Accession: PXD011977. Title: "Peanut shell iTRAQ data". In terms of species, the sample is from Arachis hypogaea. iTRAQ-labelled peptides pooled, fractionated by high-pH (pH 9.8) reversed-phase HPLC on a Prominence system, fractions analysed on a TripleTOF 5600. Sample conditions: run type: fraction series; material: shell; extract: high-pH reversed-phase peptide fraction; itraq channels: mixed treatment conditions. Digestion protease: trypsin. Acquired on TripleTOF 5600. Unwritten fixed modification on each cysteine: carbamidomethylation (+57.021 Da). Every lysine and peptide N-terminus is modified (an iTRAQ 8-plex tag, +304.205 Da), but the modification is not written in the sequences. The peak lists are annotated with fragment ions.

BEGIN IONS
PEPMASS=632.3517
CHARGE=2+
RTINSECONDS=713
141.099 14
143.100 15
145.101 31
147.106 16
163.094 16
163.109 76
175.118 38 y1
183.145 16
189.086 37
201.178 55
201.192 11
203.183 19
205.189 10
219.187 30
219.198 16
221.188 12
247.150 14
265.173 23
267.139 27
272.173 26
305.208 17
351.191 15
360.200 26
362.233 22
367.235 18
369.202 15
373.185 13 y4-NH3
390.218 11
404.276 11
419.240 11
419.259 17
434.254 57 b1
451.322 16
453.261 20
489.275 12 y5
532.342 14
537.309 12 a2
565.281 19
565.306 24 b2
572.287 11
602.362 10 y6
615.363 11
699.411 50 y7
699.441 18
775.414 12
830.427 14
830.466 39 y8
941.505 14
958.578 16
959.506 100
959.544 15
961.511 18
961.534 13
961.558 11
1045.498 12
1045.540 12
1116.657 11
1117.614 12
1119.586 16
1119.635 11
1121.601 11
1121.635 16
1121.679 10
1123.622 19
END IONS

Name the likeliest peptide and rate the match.
EMPIVGGTR (confidence 99%)

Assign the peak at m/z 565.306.
That's b2 at m/z 565.306, in other words the first 2 residues (EM), charge 1+.

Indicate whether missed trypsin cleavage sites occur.
None present.

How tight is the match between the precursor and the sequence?
We calculate m/z 632.3553, so the error is -5.6 ppm.

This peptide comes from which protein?
Dirigent protein (Ahy_A03g016056, A0A445E253), residues 149 to 157 (other genes whose proteins hold it: 1).